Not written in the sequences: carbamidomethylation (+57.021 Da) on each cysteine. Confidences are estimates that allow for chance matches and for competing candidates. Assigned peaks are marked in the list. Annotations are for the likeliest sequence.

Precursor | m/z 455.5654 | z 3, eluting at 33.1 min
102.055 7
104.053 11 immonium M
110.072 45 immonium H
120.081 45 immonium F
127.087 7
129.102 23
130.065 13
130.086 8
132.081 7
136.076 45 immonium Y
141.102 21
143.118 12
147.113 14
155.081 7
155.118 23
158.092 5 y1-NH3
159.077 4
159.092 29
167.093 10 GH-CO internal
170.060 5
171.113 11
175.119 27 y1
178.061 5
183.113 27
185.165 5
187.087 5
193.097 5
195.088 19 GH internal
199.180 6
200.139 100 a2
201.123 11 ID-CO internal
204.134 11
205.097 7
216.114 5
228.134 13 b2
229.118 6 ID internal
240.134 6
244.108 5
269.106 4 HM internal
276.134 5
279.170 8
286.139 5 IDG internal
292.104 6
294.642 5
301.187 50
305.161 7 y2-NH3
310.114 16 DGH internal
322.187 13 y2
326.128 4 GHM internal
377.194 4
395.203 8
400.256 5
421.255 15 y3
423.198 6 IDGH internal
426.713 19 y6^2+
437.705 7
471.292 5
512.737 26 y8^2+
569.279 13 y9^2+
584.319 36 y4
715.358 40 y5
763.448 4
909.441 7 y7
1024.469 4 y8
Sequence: NIIDGHMYVFR
Confidence: very high
PTMs: none | Elemental formula: C62H93N17O16S | Mass error: +2.7 ppm | Backbone bonds with an ion: 9 of 10 | Source protein: Peptidase, S24-like (VSAL_p320_13, B6ET56) | Location: 142-152 | Taxon: Aliivibrio salmonicida | Neutral mass: 1363.674 Da

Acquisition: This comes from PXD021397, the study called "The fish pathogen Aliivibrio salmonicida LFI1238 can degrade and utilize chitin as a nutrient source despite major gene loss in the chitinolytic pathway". Sample origin: Aliivibrio salmonicida LFI1238. Experimental condition: strain: LFI1238; medium: minimal medium with 1% beta-chitin as sole carbon source; time: mid-exponential phase. Proteins were digested with trypsin. Setup: Q Exactive, HCD.